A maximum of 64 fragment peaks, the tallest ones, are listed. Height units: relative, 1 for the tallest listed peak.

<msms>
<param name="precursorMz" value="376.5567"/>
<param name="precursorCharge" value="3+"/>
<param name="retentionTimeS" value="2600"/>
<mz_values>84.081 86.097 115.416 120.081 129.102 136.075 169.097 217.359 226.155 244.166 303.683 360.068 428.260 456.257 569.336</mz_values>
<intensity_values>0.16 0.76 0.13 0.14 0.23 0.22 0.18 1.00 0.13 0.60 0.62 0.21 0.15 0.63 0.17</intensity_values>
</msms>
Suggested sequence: VRAELPAFPK, 0.90
Mods: none; Calculated mass: 1126.6499 Da; Precursor error: -1.4 ppm; Share of listed intensity explained: 59%; Backbone bonds with an ion: 3 of 9; Observed mass: 1126.648 Da
Annotation: immonium K-NH3 (84.081), immonium L/I (86.097), b2-NH3^2+ (120.081), y1-H2O (129.102), internal-PA (169.097), y2-H2O (226.155), y2 (244.166), a4 (428.260), b4 (456.257), b5 (569.336)

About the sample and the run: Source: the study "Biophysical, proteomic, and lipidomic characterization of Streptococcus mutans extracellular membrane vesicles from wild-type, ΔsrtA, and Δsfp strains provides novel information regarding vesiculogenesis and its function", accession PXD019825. Sampled organism(s): Streptococcus mutans serotype C. Conditions of this sample: material: cytoplasmic membrane; medium: Terleckyj defined medium; genotype: wild type. The proteins were cleaved with trypsin. Mass spectrometer: Q Exactive HF.